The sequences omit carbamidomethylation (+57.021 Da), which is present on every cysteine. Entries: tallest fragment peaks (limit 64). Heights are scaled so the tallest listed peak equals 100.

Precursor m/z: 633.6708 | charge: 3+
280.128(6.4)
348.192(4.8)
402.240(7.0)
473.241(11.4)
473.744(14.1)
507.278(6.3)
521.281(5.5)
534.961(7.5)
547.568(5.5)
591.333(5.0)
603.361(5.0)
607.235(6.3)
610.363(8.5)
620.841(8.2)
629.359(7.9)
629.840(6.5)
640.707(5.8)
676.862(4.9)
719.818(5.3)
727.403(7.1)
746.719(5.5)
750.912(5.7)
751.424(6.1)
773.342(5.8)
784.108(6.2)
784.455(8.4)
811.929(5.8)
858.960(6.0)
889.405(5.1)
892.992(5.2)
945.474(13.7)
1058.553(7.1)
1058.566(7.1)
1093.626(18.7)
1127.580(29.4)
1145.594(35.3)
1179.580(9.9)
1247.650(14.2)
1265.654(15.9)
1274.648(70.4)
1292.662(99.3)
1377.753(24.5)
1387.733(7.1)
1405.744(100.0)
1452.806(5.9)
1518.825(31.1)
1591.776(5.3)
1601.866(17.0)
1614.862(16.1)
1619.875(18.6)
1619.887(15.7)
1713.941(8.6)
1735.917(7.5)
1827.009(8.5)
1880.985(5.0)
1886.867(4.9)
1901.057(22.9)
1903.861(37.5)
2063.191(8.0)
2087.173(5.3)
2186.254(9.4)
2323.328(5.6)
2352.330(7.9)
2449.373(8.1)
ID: RKPVEGYDISFLITNF (firm)
Backbone bonds with an ion: 8 of 15; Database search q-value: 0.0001; Source protein: Actin-related protein 2/3 complex subunit 4 (Arpc4, P59999); Position in protein: 106-121
Interpreted peaks:
280.128(6.4) y2
348.192(4.8) int. ISF
402.240(7.0) n/a
473.241(11.4) b8^2
473.744(14.1) n/a
507.278(6.3) n/a
521.281(5.5) n/a
534.961(7.5) n/a
547.568(5.5) n/a
591.333(5.0) n/a
603.361(5.0) n/a
607.235(6.3) n/a
610.363(8.5) b5
620.841(8.2) n/a
629.359(7.9) n/a
629.840(6.5) n/a
640.707(5.8) n/a
676.862(4.9) n/a
719.818(5.3) n/a
727.403(7.1) n/a
746.719(5.5) n/a
750.912(5.7) b13-18^2
751.424(6.1) n/a
773.342(5.8) n/a
784.108(6.2) n/a
784.455(8.4) n/a
811.929(5.8) n/a
858.960(6.0) n/a
889.405(5.1) n/a
892.992(5.2) n/a
945.474(13.7) b8
1058.553(7.1) n/a
1058.566(7.1) b9
1093.626(18.7) n/a
1127.580(29.4) b10-18
1145.594(35.3) b10
1179.580(9.9) n/a
1247.650(14.2) n/a
1265.654(15.9) n/a
1274.648(70.4) b11-18
1292.662(99.3) b11
1377.753(24.5) a12
1387.733(7.1) b12-18
1405.744(100.0) b12
1452.806(5.9) n/a
1518.825(31.1) b13
1591.776(5.3) n/a
1601.866(17.0) b14-18
1614.862(16.1) n/a
1619.875(18.6) b14
1619.887(15.7) n/a
1713.941(8.6) n/a
1735.917(7.5) n/a
1827.009(8.5) n/a
1880.985(5.0) n/a
1886.867(4.9) n/a
1901.057(22.9) n/a
1903.861(37.5) n/a
2063.191(8.0) n/a
2087.173(5.3) n/a
2186.254(9.4) n/a
2323.328(5.6) n/a
2352.330(7.9) n/a
2449.373(8.1) n/a

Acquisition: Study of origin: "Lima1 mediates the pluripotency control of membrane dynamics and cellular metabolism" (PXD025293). The sample analysed here came from Mus musculus. Sample conditions: treatment: proximity-dependent biotinylation of Lima1 interactors; extract: anti-biotin antibody enrichment of biotinylated peptides. Digestion enzyme: trypsin. Data acquired on timsTOF Pro. The peak lists were processed by MaxQuant, which moves fragments of known charge to their 1+ m/z.